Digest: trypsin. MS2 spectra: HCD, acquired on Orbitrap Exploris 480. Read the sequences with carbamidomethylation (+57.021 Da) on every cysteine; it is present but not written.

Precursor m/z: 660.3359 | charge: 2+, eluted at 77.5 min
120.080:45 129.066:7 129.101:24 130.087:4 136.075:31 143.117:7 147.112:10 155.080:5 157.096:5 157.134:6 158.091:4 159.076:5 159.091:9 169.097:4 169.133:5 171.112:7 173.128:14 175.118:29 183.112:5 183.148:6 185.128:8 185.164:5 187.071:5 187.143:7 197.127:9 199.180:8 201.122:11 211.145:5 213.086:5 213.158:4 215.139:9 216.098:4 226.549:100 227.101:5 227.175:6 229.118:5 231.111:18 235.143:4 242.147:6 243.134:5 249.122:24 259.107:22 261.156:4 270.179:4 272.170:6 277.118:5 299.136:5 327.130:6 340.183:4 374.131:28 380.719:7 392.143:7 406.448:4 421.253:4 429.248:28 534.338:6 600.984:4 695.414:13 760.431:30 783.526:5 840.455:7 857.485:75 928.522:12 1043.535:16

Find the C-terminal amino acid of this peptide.
That is arginine (R).

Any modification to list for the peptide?
No modification to report.

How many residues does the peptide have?
Its length is 11 residues.

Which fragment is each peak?
175.12,y1 +R
421.25,y3 +VF
534.34,y4 +L
760.43,y6 +PE
380.72,y6++
857.49,y7 +P
429.25,y7++
928.52,y8 +A
1043.54,y9 +D
277.12,b2 +EF
392.14,b3 +D
158.09,y1-NH3
840.46,y7-NH3
259.11,b2-H2O
374.13,b3-H2O
249.12,a2
159.08,internal DA-CO
169.10,internal AP
185.16,internal LV-CO
187.07,internal DA
213.16,internal LV
215.14,internal EL-CO
227.10,internal PE
243.13,internal EL
340.18,internal PEL
120.08,immonium F

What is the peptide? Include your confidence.
EFDAPPELVFR - high

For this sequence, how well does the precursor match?
The error is +1.1 ppm, given a calculated m/z of 660.3352.

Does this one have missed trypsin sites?
No site was missed.